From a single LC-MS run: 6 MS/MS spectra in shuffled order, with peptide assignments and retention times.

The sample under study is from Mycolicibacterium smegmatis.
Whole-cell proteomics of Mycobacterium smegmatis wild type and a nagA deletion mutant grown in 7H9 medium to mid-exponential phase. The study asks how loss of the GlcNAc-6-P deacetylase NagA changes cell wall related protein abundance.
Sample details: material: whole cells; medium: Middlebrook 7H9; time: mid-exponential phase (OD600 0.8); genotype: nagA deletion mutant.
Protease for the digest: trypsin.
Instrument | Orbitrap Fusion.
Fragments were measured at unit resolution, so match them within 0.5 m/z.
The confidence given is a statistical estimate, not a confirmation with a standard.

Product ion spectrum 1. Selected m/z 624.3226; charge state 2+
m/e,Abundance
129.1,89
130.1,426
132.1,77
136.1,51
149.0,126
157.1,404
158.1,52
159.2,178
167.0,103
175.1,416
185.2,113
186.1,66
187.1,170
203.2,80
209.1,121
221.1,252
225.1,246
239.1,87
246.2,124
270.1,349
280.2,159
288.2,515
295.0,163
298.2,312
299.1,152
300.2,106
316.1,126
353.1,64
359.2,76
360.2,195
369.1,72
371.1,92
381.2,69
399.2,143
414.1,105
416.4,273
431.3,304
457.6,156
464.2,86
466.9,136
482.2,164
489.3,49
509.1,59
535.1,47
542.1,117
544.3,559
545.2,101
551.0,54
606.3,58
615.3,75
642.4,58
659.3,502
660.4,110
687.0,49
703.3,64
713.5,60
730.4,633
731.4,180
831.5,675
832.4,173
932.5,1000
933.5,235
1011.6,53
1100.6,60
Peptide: EWTTADLAGKR, probability 0.99
What each peak is:
y1-H2O: 157.1
imm W: 159.2
y1: 175.1
a2: 288.2
b2-H2O: 298.2
b2: 316.1
y3: 360.2
b3-H2O: 399.2
y8²⁺: 416.4
y4: 431.3
y9²⁺: 466.9
y5: 544.3
y5 isotope: 545.2
y10-H2O²⁺: 551.0
prec-H2O²⁺: 615.3
y6-NH3: 642.4
y6: 659.3
y6 isotope: 660.4
y7-NH3: 713.5
y7: 730.4
y7 isotope: 731.4
y8: 831.5
y8 isotope: 832.4
y9: 932.5
y9 isotope: 933.5
y10-H2O: 1100.6
Eluted at 34.5 min

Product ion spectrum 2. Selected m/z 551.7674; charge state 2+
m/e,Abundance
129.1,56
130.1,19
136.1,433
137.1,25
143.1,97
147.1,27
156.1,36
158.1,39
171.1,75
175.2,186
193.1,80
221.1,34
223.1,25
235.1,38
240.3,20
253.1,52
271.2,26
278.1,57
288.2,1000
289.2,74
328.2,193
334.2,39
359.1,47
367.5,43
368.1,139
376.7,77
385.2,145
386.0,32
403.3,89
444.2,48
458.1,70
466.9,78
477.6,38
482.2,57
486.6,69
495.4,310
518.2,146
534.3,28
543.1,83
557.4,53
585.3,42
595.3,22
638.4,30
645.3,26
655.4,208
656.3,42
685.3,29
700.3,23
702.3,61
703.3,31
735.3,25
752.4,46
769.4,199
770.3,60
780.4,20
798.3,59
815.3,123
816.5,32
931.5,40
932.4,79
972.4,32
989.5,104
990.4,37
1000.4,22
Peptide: LGYNHDDLR, probability 0.99
What each peak is:
imm Y: 136.1
a2: 143.1
y1-NH3: 158.1
b2: 171.1
y1: 175.2
y2-NH3: 271.2
y2: 288.2
y5²⁺: 328.2
b3: 334.2
y3-H2O or y6²⁺: 385.2
y3: 403.3
y8²⁺: 495.4
y4: 518.2
b5: 585.3
y5: 655.4
y5 isotope: 656.3
b6: 700.3
y6-NH3: 752.4
y6: 769.4
y6 isotope: 770.3
b7-NH3: 798.3
b7: 815.3
b7 isotope: 816.5
y7: 932.4
y8-NH3: 972.4
y8: 989.5
y8 isotope: 990.4
Eluted at 25.0 min

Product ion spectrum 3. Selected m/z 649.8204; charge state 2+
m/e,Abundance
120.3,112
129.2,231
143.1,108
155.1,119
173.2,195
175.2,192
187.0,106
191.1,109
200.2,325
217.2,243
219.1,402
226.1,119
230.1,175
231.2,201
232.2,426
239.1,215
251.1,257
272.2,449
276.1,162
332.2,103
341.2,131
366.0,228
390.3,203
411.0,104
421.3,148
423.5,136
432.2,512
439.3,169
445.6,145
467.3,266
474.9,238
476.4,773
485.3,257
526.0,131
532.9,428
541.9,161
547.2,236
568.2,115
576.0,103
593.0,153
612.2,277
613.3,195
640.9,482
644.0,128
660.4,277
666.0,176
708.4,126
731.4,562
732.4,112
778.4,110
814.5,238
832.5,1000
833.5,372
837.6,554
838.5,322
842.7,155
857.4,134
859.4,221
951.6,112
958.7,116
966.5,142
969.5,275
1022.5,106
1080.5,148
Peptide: TDLHTAIDAEGR, probability 0.99
What each peak is:
y1: 175.2
b2: 217.2
y2: 232.2
y4: 432.2
a4: 439.3
b4: 467.3
y9²⁺: 485.3
y10²⁺: 541.9
y5: 547.2
b5: 568.2
prec-H2O²⁺: 640.9
y6: 660.4
y7: 731.4
y7 isotope: 732.4
y8-H2O: 814.5
y8: 832.5
y8 isotope: 833.5
y9: 969.5
Eluted at 29.6 min

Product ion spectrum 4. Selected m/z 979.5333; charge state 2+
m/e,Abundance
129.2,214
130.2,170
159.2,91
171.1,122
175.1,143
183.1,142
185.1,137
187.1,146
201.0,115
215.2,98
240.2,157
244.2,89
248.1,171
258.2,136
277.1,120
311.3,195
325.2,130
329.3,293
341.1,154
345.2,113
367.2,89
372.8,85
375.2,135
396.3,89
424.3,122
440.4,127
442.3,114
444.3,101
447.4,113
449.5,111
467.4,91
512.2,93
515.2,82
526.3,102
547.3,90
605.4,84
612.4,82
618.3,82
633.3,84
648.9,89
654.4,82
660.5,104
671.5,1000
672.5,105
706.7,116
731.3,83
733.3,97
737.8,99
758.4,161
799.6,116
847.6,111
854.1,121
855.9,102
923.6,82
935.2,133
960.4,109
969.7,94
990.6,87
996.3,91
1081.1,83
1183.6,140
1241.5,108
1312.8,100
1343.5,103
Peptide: EKAIAFAEENAIPINVTK, probability 0.99
What each peak is:
y1-H2O: 129.2
b2-H2O: 240.2
y2: 248.1
b2: 258.2
b3-H2O: 311.3
b3: 329.3
b4-H2O: 424.3
b4: 442.3
y4-NH3: 444.3
y6-NH3: 654.4
b6: 660.5
y6: 671.5
y6 isotope: 672.5
b7: 731.3
y9: 969.7
Eluted at 66.3 min

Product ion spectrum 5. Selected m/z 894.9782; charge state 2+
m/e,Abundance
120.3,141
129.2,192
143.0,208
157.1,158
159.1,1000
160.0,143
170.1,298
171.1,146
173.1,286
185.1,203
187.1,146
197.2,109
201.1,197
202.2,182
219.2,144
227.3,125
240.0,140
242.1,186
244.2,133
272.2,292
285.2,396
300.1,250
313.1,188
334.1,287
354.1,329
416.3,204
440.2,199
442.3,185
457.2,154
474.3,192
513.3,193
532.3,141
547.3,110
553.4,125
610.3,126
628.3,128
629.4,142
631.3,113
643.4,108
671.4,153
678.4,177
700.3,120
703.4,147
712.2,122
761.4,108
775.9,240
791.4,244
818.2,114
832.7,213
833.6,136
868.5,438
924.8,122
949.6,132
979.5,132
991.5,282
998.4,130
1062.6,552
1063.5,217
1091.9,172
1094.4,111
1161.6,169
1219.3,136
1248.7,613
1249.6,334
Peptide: AAELGVSVAAELFDLGAR, probability 0.99
What each peak is:
b2: 143.0
y1-H2O: 157.1
a3: 244.2
b3: 272.2
y3-H2O: 285.2
y4: 416.3
b5: 442.3
a6 or y5-H2O: 513.3
b7-H2O: 610.3
b7: 628.3
y6: 678.4
y7: 791.4
y9: 991.5
b11: 998.4
y10: 1062.6
y10 isotope: 1063.5
y11: 1161.6
y12: 1248.7
y12 isotope: 1249.6
Eluted at 106.2 min

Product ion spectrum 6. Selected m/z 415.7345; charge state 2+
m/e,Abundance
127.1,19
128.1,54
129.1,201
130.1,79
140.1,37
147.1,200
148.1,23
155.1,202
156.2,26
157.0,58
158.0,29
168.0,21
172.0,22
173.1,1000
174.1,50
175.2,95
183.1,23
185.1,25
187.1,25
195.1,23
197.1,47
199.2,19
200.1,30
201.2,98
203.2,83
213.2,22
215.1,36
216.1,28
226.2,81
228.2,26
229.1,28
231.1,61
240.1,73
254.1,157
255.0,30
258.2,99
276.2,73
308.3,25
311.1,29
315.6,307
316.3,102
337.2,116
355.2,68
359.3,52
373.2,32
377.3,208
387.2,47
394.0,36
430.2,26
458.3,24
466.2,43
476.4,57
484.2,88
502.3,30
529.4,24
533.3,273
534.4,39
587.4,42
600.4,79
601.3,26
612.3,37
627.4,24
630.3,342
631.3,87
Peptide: SIPGVTEK, probability 0.99
What each peak is:
y1-H2O: 129.1
y1: 147.1
a2: 173.1
b2-H2O: 183.1
b2: 201.2
y2-H2O or y5-H2O²⁺: 258.2
y2: 276.2
y6²⁺: 315.6
b4-H2O: 337.2
b4: 355.2
y3: 377.3
y4-H2O: 458.3
y4: 476.4
y5: 533.3
y5 isotope: 534.4
y6-H2O: 612.3
y6: 630.3
y6 isotope: 631.3
Eluted at 26.9 min